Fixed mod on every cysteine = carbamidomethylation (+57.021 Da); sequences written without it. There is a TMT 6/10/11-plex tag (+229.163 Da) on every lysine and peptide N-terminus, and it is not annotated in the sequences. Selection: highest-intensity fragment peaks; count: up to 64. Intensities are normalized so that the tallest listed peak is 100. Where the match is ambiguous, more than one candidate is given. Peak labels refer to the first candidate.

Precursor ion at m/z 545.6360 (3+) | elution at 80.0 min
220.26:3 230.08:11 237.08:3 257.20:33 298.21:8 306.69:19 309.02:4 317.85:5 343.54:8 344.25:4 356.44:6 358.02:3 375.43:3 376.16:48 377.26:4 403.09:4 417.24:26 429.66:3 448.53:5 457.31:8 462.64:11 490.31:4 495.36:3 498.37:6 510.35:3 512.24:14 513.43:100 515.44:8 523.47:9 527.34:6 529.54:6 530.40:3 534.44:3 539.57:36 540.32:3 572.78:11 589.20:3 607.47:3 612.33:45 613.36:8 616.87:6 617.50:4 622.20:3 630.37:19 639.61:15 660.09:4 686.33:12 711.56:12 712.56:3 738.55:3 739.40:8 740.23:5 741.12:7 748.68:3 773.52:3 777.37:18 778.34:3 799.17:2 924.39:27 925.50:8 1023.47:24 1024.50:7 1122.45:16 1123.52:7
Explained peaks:
376.16 y1 +K
513.43 y2 +H
257.20 y2(2+)
612.33 y3 +V
306.69 y3(2+)
711.56 y4 +V
356.44 y4(2+)
429.66 y5(2+) +F
639.61 y8(2+) +VCC
457.31 b2 +QV
777.37 b4 +CC
924.39 b5 +F
462.64 b5(2+)
1023.47 b6 +V
512.24 b6(2+)
1122.45 b7 +V
630.37 b8(2+) +H
495.36 y2-H2O
539.57 prec-H2O(3+)
377.26 y1 isotope
613.36 y3 isotope
712.56 y4 isotope
778.34 b4 isotope
925.50 b5 isotope
1024.50 b6 isotope
1123.52 b7 isotope
Leading candidate: QVCCFVVHK, 99%
Formula: C67[13C]8H121N17[15N]2O17S2; Theoretical neutral mass: 1633.8838 Da; Precursor mass error: +1.4 ppm; Intensity explained: 70%; Cleavages seen: 7 of 8; Termini: one end was not made by the enzyme

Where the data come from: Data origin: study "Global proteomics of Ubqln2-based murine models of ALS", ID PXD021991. The study's record names Homo sapiens and Mus musculus. Experimental condition: material: hippocampus; tmt channels: Ubqln2 knockout and wild type littermates mixed; method: TMT10-plex SPS-MS3, Orbitrap Fusion; fraction: 3. For digestion, trypsin was used. Peptides were fragmented with CID. Expect fragment mass errors of up to 0.5 m/z.